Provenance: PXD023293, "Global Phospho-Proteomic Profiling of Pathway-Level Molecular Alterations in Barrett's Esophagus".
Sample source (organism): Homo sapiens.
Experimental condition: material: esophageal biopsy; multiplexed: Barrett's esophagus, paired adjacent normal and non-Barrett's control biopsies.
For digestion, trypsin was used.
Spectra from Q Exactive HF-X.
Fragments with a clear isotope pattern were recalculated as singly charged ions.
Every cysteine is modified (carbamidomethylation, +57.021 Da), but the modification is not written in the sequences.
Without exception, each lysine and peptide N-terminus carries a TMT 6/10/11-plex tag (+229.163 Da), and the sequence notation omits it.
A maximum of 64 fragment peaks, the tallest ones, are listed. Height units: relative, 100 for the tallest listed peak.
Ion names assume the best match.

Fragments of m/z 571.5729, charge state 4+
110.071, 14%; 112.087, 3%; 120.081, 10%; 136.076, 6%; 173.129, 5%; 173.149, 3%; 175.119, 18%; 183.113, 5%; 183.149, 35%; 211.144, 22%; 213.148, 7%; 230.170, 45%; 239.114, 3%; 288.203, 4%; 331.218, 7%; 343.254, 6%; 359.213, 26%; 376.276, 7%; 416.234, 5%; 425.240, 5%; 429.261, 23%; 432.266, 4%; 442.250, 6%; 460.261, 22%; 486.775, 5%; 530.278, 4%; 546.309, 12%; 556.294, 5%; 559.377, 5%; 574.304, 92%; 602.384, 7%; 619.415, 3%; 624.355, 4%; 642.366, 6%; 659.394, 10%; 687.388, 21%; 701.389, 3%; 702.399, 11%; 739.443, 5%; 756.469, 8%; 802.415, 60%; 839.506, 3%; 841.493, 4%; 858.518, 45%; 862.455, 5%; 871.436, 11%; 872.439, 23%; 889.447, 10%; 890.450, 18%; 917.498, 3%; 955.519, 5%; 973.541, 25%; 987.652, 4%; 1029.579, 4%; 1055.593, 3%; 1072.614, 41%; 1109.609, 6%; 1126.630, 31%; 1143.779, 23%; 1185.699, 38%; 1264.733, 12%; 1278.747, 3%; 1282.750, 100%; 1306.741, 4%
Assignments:
175.119 → y1 +R
619.415 → y3 +SK
756.469 → y4 +H
429.261 → y5²⁺ +T
486.775 → y6²⁺ +D
642.366 → y15³⁺
359.213 → b1 +E
460.261 → b2 +T
574.304 → b3 +N
687.388 → b4 +L
802.415 → b5 +D
889.447 → b6 +S
602.384 → y3-NH3
739.443 → y4-NH3
839.506 → y5-H2O
955.519 → y6-NH3
1264.733 → y9-NH3
442.250 → b2-H2O
556.294 → b3-H2O
871.436 → b6-H2O
331.218 → a1
432.266 → a2
546.309 → a3
659.394 → a4
425.240 → int. PLVD
110.071 → imm(H)
112.087 → imm(R-NH3)
230.170 → cleaved tag
Best match: ETNLDSLPLVDTHSKR
Confidence in the match: confident, 99%
Competing matches: n/a
Modifications: only the fixed ones | Monoisotopic mass: 2282.2636 Da | Share of listed intensity explained: 46% | Backbone bonds with an ion: 11 of 15 | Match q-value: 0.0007 | Source protein: Vimentin (VIM, P08670) | Neutral mass: 2282.262 Da